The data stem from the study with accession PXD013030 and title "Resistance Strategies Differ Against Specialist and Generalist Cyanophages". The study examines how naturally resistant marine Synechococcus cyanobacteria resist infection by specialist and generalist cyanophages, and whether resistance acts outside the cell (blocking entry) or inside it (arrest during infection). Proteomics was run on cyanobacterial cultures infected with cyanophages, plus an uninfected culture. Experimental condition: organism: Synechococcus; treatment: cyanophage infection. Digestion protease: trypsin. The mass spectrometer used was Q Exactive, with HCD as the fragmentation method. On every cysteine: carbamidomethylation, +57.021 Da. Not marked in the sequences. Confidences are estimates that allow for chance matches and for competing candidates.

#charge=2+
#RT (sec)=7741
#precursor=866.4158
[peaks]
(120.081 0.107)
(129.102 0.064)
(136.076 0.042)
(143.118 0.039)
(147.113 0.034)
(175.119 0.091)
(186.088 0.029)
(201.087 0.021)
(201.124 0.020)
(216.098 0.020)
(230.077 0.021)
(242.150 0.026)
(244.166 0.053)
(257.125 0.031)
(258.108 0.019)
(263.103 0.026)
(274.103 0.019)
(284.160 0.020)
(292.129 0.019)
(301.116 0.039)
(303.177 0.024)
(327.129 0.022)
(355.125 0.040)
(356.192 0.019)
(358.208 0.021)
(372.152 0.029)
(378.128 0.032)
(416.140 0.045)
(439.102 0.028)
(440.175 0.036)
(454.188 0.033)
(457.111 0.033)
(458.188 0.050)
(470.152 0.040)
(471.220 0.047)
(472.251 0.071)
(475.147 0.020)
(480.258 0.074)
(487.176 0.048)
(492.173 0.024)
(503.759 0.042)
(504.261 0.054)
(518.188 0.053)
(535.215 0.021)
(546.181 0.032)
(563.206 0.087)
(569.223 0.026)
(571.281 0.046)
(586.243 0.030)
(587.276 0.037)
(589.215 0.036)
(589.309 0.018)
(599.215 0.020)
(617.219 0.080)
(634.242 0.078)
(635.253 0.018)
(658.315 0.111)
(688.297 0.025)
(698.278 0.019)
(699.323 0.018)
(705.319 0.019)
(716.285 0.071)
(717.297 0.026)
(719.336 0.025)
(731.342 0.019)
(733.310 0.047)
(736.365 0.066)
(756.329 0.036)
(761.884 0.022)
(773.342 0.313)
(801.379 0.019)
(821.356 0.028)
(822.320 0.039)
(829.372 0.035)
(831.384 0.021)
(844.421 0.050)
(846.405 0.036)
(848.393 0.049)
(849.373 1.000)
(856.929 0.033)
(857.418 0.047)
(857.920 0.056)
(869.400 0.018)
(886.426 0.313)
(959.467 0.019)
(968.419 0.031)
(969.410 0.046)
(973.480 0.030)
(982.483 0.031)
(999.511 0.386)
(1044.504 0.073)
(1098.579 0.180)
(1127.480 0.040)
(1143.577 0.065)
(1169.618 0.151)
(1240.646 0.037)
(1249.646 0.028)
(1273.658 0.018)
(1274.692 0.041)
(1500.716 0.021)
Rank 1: FDDNAAVIIN[Deamidated]ADNNPK
Certainty: almost certain
Elemental formula: C74H114N20O28 | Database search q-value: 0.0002
Assigned peaks: 999.51: y9; 886.43: y8; 773.34: y7; 1098.58: y10; 1169.62: y11; 658.32: y6; 120.08: imm(F); 563.21: b5; 617.22: b6-NH3; 634.24: b6; 472.25: y4; 716.29: b7-NH3; 129.10: y1-H2O; 244.17: y2; 733.31: b7; 416.14: DDNA internal; 301.12: DNA internal; 1240.65: y12; 587.28: y5; 846.41: b8; 829.37: b8-NH3; 147.11: y1; 378.13: b3; 546.18: b5-NH3; 982.48: y9-NH3; 257.13: NAA internal; 372.15: DNAA internal; 186.09: NA internal; 242.15: AAV internal; 263.10: b2; 492.17: b4; 230.08: DN internal; 535.22: a5; 358.21: y3; 475.15: b4-NH3; 705.32: a7; 356.19: NAAV internal; 869.40: y8-NH3